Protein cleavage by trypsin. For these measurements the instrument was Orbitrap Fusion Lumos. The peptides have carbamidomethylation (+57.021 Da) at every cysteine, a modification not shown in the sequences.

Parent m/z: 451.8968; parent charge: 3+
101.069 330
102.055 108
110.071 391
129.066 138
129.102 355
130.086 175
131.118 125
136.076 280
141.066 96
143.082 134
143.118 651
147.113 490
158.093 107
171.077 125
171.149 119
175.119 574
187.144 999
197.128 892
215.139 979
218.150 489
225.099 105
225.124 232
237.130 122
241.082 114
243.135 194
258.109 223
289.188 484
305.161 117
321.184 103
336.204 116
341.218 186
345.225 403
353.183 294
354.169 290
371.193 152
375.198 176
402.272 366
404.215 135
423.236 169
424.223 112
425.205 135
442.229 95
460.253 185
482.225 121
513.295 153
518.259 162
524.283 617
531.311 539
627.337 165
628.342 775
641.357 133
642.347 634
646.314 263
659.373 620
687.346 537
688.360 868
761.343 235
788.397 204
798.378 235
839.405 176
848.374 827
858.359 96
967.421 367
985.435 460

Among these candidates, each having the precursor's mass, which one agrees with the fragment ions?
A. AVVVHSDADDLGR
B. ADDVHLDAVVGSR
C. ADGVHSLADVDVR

A - AVVVHSDADDLGR. Looking at matched b and y ions, we get 7 for A, 2 for B and 1 for C.

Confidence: 99%
Marked peaks: 175.119 (y1+), 345.225 (y3+), 460.253 (y4+), 646.314 (y6+), 761.343 (y7+), 848.374 (y8+), 985.435 (y9+), 158.093 (y1-NH3+), 967.421 (y9-H2O+), 143.118 (a2+), 336.204 (VVH internal), 110.071 (imm H)
Further peaks fit a co-eluting peptide: NTYTTFR, 2+, precursor 451.72. Ions: 423.236 (y3+), 524.283 (y4+), 687.346 (y5+), 788.397 (y6+)